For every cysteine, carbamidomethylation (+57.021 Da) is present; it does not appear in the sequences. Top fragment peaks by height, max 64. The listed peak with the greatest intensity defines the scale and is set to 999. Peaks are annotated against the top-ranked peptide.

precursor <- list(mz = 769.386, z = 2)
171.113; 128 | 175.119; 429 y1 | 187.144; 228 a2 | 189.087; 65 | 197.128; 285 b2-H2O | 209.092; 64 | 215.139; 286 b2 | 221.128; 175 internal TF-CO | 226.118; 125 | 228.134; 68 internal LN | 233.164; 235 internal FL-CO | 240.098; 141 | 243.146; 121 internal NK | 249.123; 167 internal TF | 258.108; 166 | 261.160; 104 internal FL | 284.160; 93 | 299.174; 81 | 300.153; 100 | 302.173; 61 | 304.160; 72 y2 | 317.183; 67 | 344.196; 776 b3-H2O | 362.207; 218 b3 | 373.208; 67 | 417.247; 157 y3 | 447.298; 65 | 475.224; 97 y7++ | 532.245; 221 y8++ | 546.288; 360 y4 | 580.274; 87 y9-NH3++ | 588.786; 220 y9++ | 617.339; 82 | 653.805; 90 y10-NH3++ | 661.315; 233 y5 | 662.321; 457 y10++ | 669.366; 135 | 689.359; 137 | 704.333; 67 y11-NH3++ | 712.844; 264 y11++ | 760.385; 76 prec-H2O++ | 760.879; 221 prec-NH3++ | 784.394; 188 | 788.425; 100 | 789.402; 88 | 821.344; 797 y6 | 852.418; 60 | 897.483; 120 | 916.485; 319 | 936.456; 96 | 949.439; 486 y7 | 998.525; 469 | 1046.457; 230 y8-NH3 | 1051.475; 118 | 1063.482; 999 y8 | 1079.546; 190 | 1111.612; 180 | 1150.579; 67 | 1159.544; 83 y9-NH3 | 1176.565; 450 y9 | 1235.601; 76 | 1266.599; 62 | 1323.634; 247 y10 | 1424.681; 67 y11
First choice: LTFLNKCDELER
Certainty: 99%
Mods: only the fixed ones | Molecular formula: C66H108N18O22S | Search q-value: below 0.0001 | Source protein: Cobaltochelatase subunit CobS (SPO2853, Q5LPJ5) | Observed mass: 1536.757 Da | Residues whose order the peaks leave open: none

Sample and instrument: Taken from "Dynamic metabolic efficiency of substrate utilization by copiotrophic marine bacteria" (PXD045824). Organisms in this study: Alteromonas macleodii and Ruegeria pomeroyi DSS-3. The sample: strain: DSS-3; material: cells; medium: acetate. Proteins were subjected to digestion with trypsin. Which instrument? Orbitrap Fusion.